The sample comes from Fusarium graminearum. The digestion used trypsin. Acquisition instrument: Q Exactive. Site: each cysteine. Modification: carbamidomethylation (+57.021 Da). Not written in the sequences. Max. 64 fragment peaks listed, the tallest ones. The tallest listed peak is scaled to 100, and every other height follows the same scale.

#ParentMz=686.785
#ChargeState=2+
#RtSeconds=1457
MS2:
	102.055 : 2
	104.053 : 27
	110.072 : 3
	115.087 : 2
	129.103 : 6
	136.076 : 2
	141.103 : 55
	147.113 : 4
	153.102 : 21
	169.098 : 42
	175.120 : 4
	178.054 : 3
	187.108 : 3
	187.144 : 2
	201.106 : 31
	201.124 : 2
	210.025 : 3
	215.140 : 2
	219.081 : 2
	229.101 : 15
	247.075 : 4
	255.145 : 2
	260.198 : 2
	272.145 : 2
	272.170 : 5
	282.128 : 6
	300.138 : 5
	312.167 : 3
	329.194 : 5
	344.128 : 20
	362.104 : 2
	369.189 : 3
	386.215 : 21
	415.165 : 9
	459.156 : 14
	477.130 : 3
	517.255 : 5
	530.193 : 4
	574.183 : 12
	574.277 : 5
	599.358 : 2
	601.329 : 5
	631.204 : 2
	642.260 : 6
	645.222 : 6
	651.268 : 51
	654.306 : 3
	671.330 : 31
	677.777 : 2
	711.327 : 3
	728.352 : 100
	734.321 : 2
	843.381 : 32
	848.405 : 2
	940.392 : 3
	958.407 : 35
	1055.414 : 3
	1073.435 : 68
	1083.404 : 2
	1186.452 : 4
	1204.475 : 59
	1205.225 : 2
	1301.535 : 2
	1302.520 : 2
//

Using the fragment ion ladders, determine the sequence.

Taking the precursor at m/z 686.785 with its charge of 2+, we get a neutral mass of 1371.555 Da.

In the y series, reading runs from the C-terminus and begins at water plus a proton (19.018):
y1 175.120: +156.102 = R
y2 272.170: +97.050 = P
y3 329.194: +57.024 = G
y4 386.215: +57.021 = G
y5 517.255: +131.040 = M
y6 574.277: +57.022 = G
y7 671.330: +97.053 = P
y8 728.352: +57.022 = G
y9 843.381: +115.029 = D
y10 958.407: +115.026 = D
y11 1073.435: +115.028 = D
y12 1204.475: +131.040 = M
y13 1301.535: +97.060 = P
From the end of the y ladder to the whole peptide (MH+): 71.03 = A

We read the b series from the N-terminus, starting from a proton (1.007):
b2 169.098: +168.091 = a gap that may be A + P (this step gives no order)
b3 300.138: +131.040 = M
b4 415.165: +115.027 = D
b5 530.193: +115.028 = D
b6 645.222: +115.029 = D

The spectrum matches APMDDDGPGMGGPR, whose calculated mass is 1371.555 Da.

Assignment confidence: 99%
Fragment matches: 728.352 y8 | 1073.435 y11 | 1204.475 y12 | 141.103 a2 | 651.268 y13^2 | 169.098 b2 | 958.407 y10 | 843.381 y9 | 671.330 y7 | 201.106 internal PM-CO | 104.053 Imm-M | 386.215 y4 | 344.128 internal PMD | 229.101 internal PM | 459.156 internal PMDD | 574.183 internal PMDDD | 415.165 b4 | 642.260 y13-H2O^2 | 282.128 b3-H2O | 645.222 b6 | 272.170 y2 | 574.277 y6 | 329.194 y3 | 517.255 y5 | 300.138 b3 | 175.120 y1 | 530.193 b5 | 247.075 internal MD | 1055.414 y11-H2O | 711.327 y8-NH3 | 312.167 y3-NH3 | 654.306 y7-NH3 | 477.130 internal MDDD | 369.189 y4-NH3 | 940.392 y10-H2O | 272.145 a3 | 631.204 internal PMDDDG | 255.145 y2-NH3 | 1301.535 y13 | 219.081 internal MD-CO | 362.104 internal MDD | 677.777 p-H2O^2